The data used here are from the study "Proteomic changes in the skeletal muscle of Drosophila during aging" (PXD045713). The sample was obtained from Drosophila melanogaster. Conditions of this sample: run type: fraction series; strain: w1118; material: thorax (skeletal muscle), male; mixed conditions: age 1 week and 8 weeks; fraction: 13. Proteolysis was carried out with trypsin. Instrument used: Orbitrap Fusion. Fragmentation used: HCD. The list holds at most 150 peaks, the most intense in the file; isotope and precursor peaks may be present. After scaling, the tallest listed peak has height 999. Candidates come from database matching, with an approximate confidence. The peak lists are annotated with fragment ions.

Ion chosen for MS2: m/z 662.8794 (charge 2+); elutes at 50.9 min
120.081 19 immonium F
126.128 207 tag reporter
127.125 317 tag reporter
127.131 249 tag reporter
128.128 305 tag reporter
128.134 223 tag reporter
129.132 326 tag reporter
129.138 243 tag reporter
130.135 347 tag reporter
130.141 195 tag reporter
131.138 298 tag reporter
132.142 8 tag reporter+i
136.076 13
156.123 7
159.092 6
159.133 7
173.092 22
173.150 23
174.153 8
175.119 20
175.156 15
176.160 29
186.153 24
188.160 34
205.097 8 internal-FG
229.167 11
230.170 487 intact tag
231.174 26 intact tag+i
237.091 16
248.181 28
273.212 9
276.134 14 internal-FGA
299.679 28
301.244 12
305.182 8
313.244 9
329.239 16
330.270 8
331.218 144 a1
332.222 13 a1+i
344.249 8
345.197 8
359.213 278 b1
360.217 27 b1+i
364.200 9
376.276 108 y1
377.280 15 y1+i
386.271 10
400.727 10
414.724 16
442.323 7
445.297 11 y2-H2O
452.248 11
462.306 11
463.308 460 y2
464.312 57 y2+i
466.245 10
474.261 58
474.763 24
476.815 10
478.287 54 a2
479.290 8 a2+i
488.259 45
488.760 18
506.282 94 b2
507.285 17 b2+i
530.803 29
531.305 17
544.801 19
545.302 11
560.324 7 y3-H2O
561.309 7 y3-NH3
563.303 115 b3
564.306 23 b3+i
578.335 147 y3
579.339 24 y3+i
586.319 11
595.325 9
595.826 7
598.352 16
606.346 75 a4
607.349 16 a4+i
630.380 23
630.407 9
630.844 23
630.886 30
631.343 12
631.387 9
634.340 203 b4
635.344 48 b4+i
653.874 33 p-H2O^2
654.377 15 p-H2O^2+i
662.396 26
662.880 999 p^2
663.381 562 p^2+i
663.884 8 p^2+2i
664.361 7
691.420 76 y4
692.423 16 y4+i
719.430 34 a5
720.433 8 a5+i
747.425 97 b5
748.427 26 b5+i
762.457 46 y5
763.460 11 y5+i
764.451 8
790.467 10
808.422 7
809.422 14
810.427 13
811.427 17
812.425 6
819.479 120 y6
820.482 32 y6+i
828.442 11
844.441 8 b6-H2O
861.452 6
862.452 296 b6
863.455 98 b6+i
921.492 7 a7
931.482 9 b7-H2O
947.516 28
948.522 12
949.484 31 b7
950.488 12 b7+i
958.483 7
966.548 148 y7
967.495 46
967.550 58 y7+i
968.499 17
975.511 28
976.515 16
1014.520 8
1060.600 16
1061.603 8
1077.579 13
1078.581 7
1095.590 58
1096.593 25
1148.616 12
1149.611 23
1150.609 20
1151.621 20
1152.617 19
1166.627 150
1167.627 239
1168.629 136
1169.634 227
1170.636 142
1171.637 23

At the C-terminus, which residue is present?
Lysine (K).

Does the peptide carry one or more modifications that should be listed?
Yes, as follows: a TMT 6/10/11-plex tag on the N-terminus and a TMT 6/10/11-plex tag on K8.

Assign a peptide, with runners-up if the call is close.
[TMT6plex]-EFGAIDSK[TMT6plex]
How sure: 99%

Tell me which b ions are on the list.
b1, b2, b3, b4, b5, b6 and b7.

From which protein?
Kinesin light chain (Klc, P46824), residues 388 to 395.